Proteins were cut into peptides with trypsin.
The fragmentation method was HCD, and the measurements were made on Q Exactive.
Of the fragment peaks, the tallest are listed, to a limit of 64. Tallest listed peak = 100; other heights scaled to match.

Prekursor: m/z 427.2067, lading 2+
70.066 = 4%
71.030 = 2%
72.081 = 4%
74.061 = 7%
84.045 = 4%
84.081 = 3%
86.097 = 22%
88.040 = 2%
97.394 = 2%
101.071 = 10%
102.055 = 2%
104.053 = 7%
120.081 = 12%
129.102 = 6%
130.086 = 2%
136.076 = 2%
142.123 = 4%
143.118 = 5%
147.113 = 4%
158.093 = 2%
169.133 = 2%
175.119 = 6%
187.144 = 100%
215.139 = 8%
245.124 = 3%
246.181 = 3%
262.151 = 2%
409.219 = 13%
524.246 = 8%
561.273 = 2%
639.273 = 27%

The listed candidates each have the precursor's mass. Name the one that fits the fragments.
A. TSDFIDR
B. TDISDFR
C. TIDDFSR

C, that is, TIDDFSR. Matching the b and y ions to the spectrum gives 1 for A, 2 for B and 6 for C.

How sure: confident
Interpreted peaks: 74.061 -> a1, 86.097 -> imm(L/I), 88.040 -> imm(D), 120.081 -> imm(F), 158.093 -> y1-NH3, 175.119 -> y1, 187.144 -> a2, 215.139 -> b2, 245.124 -> y2-NH3, 262.151 -> y2, 409.219 -> y3, 524.246 -> y4, 639.273 -> y5